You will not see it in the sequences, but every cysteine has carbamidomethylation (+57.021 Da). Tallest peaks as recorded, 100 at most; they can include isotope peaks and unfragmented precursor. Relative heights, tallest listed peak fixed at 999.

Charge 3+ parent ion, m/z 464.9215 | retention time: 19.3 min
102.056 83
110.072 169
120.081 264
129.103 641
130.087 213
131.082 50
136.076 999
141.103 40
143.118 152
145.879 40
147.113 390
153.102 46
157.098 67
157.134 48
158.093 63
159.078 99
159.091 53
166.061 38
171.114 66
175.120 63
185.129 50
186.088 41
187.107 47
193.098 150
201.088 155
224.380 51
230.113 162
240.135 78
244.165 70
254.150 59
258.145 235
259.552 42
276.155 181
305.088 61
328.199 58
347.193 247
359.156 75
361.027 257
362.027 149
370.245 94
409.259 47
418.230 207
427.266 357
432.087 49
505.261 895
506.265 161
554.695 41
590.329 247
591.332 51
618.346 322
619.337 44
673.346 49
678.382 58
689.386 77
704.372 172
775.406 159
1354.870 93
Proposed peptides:
#1 KAAVGYNALSAAEK [99%]
Share of listed intensity explained: 77%
From protein: HMG box domain-containing protein (SMACR_04352, A0A8S9A3V6)
Organism: Sordaria macrospora
Order taken from the database: K1-V4
Annotation:
Imm-Y 136.076
y5+ 505.261
y1-H2O+ 129.103
y1+ 147.113
b5+ 427.266
y6+ 618.346
b6+ 590.329
y3+ 347.193
y2-H2O+ 258.145
y1-NH3+ 130.087
y4+ 418.230
y2+ 276.155
b7+ 704.372
int(SAA) 230.113
y5+ isotope 506.265
b8+ 775.406
int(AE) 201.088
int(AV-CO) 143.118
int(SA) 159.078
b4+ 370.245
Imm-E 102.056
y7+ 689.386
int(SAAE) 359.156
int(VG) 157.098
int(AV) 171.114
int(NA-CO) 158.093
b3-NH3+ 254.150
b6+ isotope 591.332
int(SA-CO) 131.082
int(AL) 185.129
int(AL-CO) 157.134
b5-H2O+ 409.259
int(NA) 186.088

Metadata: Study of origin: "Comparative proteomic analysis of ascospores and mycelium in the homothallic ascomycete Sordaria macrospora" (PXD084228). In terms of species, the sample is from Sordaria macrospora. Recorded for this sample: genotype: wild type; medium: SWG medium. Digest: trypsin. The measurements used Q Exactive HF as the mass spectrometer and HCD for fragmentation.